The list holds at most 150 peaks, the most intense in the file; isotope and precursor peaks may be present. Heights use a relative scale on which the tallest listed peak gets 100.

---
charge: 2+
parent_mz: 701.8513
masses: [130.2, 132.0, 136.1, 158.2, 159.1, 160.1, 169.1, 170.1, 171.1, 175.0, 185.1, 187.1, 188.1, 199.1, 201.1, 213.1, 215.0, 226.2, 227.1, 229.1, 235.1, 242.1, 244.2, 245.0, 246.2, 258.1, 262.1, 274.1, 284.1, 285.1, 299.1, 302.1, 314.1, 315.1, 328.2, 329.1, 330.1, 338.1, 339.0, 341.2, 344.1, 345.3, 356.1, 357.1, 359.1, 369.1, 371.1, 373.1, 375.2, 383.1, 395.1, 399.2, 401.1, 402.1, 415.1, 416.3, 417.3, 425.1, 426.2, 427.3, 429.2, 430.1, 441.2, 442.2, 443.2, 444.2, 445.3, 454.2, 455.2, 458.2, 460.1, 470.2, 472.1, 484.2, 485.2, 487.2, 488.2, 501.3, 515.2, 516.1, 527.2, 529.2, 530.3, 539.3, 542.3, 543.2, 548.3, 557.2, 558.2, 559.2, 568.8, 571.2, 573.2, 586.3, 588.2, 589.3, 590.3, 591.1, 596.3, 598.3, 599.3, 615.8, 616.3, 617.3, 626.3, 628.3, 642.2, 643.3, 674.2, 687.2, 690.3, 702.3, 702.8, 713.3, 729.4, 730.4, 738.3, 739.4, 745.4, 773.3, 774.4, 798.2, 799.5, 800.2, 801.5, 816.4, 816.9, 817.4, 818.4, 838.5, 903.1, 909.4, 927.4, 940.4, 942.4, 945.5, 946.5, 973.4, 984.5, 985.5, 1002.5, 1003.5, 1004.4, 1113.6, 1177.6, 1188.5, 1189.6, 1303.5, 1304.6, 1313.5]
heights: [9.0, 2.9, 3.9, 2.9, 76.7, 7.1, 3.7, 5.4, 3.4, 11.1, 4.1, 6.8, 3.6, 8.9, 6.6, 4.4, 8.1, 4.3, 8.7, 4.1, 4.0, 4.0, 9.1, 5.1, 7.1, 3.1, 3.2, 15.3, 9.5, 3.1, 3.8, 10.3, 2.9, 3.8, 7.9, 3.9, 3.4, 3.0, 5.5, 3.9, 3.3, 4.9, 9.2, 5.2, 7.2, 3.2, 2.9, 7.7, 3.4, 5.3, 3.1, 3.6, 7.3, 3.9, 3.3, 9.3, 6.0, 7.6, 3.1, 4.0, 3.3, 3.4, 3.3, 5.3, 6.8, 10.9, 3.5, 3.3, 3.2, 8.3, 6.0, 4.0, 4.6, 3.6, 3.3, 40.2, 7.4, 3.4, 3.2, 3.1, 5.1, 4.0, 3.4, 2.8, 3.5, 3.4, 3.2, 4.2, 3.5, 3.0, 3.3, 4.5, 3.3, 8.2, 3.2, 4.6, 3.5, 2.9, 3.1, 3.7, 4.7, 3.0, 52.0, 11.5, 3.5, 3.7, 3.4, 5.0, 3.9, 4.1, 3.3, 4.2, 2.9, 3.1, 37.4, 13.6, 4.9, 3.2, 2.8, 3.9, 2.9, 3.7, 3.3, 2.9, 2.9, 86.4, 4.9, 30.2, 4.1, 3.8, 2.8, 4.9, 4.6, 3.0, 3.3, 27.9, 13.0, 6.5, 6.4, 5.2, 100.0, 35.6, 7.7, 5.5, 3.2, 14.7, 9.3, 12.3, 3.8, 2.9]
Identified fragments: 159.1 immonium W, 175.0 y_1, 187.1 a_2, 215.0 b_2, 229.1 y_2-NH3, 246.2 y_2, 328.2 y_3-NH3, 345.3 y_3, 373.1 a_3, 383.1 b_3-H2O, 399.2 y_4-NH3, 401.1 b_3, 416.3 y_4, 458.2 b_4, 487.2 y_5, 488.2 y_5 13C, 598.3 y_6-H2O, 599.3 y_6-NH3, 616.3 y_6, 617.3 y_6 13C, 674.2 b_6, 729.4 y_7, 730.4 y_7 13C, 816.4 y_8, 945.5 y_9, 946.5 y_9 13C, 984.5 y_10-H2O, 1002.5 y_10, 1003.5 y_10 13C, 1188.5 y_11, 1189.6 y_11 13C, 1303.5 y_12, 1304.6 y_12 13C
Top candidate: VDWGESLEAAVAR, probability 0.99
Mass error: -0.6 ppm | Explained intensity: 54% | Backbone bonds with an ion: 12 of 12 | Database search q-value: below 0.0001 | From protein: NUDIX hydrolase (Tery_1319, Q116D2) | Position in protein: 45-57 | Protein's organism: Trichodesmium erythraeum

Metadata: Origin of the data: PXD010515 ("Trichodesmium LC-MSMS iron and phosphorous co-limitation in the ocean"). The sample material stems from Trichodesmium erythraeum IMS101. Recorded for this sample: strain: IMS101. Protease used: trypsin. Instrument of acquisition: Orbitrap Fusion. Fragment masses are of low resolution, good to about 0.5 m/z.